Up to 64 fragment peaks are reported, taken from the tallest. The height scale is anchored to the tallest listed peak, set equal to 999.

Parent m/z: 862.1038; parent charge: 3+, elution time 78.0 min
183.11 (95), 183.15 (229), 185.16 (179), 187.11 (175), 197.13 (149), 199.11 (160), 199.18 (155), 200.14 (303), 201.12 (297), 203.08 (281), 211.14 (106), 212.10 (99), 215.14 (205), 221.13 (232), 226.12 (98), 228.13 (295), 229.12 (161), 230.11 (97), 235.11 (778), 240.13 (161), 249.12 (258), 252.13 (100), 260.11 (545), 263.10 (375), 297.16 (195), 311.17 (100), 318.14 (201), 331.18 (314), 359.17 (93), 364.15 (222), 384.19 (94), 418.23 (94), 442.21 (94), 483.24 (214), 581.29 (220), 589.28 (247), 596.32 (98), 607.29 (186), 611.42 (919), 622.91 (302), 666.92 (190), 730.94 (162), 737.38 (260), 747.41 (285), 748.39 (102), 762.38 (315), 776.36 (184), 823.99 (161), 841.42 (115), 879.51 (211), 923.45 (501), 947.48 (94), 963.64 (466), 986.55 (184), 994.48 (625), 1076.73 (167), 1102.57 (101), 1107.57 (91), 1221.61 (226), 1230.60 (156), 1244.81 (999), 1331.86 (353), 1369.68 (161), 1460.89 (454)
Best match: DFTPTANIDKLFNIAGEGVYEAAK (prob. 90%)
PTMs: none
Elemental formula: C117H178N28O38
Monoisotopic mass: 2583.2857 Da
Intensity explained: 27%
Bond coverage: 9 of 23
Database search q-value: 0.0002
Source protein: Large ribosomal subunit protein uL15/eL18 domain-containing protein (PTTT1_LOCUS5168, A0A8J9WZ82)
Residues: 68-91
Neutral mass: 2583.290 Da
Fragment annotation: 200.14 = y2-18, 201.12 = y2-17, 235.11 = a2, 263.10 = b2, 364.15 = b3, 384.19 = int PTAN, 418.23 = y4, 581.29 = y5, 737.38 = y7, 923.45 = y9, 994.48 = y10, 1102.57 = y21-17^2, 1107.57 = y11, 1221.61 = y12

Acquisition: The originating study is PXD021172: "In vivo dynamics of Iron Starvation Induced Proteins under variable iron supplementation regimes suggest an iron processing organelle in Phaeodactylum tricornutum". The sample was obtained from Phaeodactylum tricornutum. Recorded for this sample: material: cells. The proteins were cleaved with trypsin. Instrument: Q Exactive Plus.